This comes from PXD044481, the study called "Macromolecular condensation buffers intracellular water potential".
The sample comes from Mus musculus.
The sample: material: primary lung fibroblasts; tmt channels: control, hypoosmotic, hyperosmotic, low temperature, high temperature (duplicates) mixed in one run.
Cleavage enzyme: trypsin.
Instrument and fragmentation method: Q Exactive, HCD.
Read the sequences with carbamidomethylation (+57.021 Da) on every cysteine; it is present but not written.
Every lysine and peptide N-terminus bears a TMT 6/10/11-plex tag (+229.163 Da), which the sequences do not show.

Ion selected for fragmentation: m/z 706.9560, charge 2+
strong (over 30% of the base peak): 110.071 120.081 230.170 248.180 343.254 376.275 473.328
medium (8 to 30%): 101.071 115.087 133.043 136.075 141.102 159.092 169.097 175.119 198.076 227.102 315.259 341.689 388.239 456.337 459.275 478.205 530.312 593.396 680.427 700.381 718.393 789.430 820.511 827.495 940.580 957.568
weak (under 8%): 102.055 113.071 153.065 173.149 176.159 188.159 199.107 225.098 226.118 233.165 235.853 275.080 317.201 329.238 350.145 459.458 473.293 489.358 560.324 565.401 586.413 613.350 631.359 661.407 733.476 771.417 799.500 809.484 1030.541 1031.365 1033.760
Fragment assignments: [(376.28, "y1 +K"), (473.33, "y2 +P"), (586.41, "y3 +L"), (733.48, "y4 +F"), (820.51, "y5 +S"), (957.57, "y6 +H"), (343.25, "b1 +L"), (456.34, "b2 +L"), (593.40, "b3 +H"), (680.43, "b4 +S"), (827.50, "b5 +F"), (940.58, "b6 +L"), (809.48, "b5-H2O"), (315.26, "a1"), (565.40, "a3"), (799.50, "a5"), (225.10, "internal HS"), (110.07, "immonium H"), (120.08, "immonium F"), (230.17, "cleaved tag")]
Candidate: LLHSFLPK [99%]
Modifications: only the fixed ones | Chemical formula: C63[13C]8H115N13[15N]2O14 | Calculated mass: 1411.8957 Da | Precursor mass error: +1.2 ppm | Share of listed intensity explained: 52% | Bonds covered: 7 of 7 | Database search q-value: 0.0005 | Observed mass: 1411.897 Da